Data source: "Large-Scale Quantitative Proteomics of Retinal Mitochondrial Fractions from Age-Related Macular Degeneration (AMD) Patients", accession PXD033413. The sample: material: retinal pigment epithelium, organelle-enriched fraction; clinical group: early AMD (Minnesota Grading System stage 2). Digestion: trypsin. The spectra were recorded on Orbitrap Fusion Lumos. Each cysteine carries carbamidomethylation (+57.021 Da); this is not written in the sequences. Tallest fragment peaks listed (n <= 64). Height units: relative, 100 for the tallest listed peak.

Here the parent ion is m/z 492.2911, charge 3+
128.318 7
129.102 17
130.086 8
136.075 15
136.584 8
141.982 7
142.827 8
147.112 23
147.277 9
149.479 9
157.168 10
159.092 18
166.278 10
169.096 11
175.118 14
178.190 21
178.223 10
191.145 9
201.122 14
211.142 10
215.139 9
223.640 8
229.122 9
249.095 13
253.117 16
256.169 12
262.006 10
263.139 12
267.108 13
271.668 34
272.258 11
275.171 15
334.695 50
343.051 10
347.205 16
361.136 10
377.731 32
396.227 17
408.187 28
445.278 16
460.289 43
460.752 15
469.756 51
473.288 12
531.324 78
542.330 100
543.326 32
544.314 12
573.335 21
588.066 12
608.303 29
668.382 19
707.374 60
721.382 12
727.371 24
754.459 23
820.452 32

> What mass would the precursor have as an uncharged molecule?
In daltons, 1473.851, from (m/z − 1.00728) × 3.

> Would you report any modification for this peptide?
No, there is none to report.

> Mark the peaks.
147.112 y1
275.171 y2
445.278 y4
542.330 y5
271.668 y5++
608.303 b5
707.374 b6
820.452 b7
544.314 b10++
129.102 y1-H2O
130.086 y1-NH3
215.139 a2
396.227 int(PGLQ)

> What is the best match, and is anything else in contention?
IEVHEVLLPGLQK (99%)

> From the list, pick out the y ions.
y1, y2, y4 and y5.

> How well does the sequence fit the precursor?
Using the theoretical m/z of 492.2924, one obtains an error of -2.7 ppm.

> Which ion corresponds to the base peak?
For m/z 542.330, the assignment is y5: the last 5 residues (PGLQK), charge 1+.

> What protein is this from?
Fumarate hydratase, mitochondrial (FH, P07954), residues 201 to 213.